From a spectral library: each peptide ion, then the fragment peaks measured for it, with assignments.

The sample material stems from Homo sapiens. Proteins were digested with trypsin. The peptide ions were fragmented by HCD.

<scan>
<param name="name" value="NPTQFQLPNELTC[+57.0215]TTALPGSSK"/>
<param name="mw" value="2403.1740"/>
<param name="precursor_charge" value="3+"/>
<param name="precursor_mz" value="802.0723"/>
<mass>120.082 133.044 212.104 215.140 234.146 262.086 313.151 341.146 378.199 423.200 424.184 441.211 454.231 457.242 475.253 537.269 555.280 571.253 585.285 588.280 588.338 602.296 659.375 692.352 699.312 715.380 716.339 760.423 788.391 811.413 812.397 829.424 861.471 880.361 1021.503 1040.520 1122.550 1169.563 1282.647 1383.696</mass>
<ab>4.99 6.18 19.90 3.00 2.94 5.84 4.31 25.39 3.98 3.64 3.28 7.24 9.24 7.17 100.00 6.68 5.32 2.90 10.65 6.70 23.96 3.44 20.17 4.30 3.21 5.13 16.97 24.26 3.31 5.92 12.82 55.62 24.02 3.07 22.16 3.87 20.87 12.46 4.46 3.08</ab>
<ion>"immonium F" "immonium C(cam)" "b2" "internal LT" "y2" "internal TC[+57.0215]" "b3" "internal PNE" "y4" "b4-18" "b4-17" "b4" "internal LPNE" "y5-18" "y5" "" "internal PNELT" "b5-17" "" "b5" "y6" "internal PTQFQ" "y7" "" "b6-17" "internal PTQFQL" "b6" "y8" "y15(2+)" "b7-18" "b7-17" "b7" "y9" "" "y10" "b9" "y11" "b10" "b11" "b12"</ion>
</scan>
Certainty: 99%

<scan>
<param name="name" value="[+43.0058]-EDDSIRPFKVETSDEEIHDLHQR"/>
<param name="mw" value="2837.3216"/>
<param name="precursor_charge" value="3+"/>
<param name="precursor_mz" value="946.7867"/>
<mass>110.072 175.119 303.178 403.207 440.237 444.254 459.749 524.270 553.322 588.793 668.349 689.822 716.324 740.346 805.410 827.085 851.091 859.753 865.428 918.498 926.446 932.450 935.106 940.780 941.111 948.547 1047.539 1062.517 1086.001 1086.502 1122.015 1131.546 1143.514 1176.581 1200.559 1230.612 1291.602 1359.656 1378.640 1480.686</mass>
<ab>3.24 7.13 6.22 16.11 8.86 6.31 9.23 3.76 12.05 11.17 17.95 2.82 5.71 8.06 24.69 4.66 3.44 2.90 7.87 6.62 11.09 100.00 5.97 20.68 73.90 5.03 4.70 3.12 2.96 4.82 2.76 3.59 6.07 3.99 3.49 3.06 3.38 3.74 4.84 3.07</ab>
<ion>"immonium H" "y1" "y2" "y6(2+)" "y3" "" "y7(2+)" "y8(2+)" "y4" "y9(2+)" "y5" "y11(2+)" "" "y12(2+)" "y6" "" "y21(3+)" "" "" "y7" "" "" "" "parent-18(3+)" "parent-17(3+)" "" "y8" "" "b18(2+)" "b18(2+) iso1" "" "b9" "b19(2+)" "y9" "" "b10" "y10" "b11" "y11" ""</ion>
</scan>
Certainty: 98%

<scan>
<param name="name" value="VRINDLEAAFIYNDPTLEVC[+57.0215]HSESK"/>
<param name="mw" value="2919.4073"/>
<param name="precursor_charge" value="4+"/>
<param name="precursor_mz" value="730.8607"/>
<mass>233.165 234.146 249.160 261.159 277.155 278.114 342.213 393.140 420.732 447.739 450.221 456.252 491.770 565.302 587.277 598.332 634.802 643.805 701.320 711.415 747.308 758.337 831.361 839.873 840.463 846.378 896.415 911.495 954.539 969.948 975.421 982.532 1005.465 1088.506 1101.606 1129.598 1189.561 1242.690 1286.606 1401.640</mass>
<ab>24.62 13.04 13.11 8.00 8.37 9.46 10.80 23.38 18.40 8.58 9.64 27.08 15.64 7.45 10.78 39.97 8.28 62.70 21.59 24.07 22.89 26.59 11.72 86.62 37.67 25.32 33.08 52.10 13.05 24.15 29.86 100.00 7.51 14.76 10.68 64.79 10.18 8.98 60.16 14.34</ab>
<ion>"internal FI-28" "y2" "internal IY-28" "internal FI" "internal IY" "internal YN" "" "internal YND" "b7(2+)" "b8-17(2+)" "y4" "b8(2+)" "b9(2+)" "b10(2+)" "y5" "b5" "y11-18(2+)" "y11(2+)" "y12(2+)" "b6" "y6" "y13(2+)" "y14-17(2+)" "y14(2+)" "b7" "y7" "y15(2+)" "b8" "a9" "y16(2+)" "y8" "b9" "y17(2+)" "y9" "a10" "b10" "y10" "b11" "y11" "y12"</ion>
</scan>
Certainty: 99%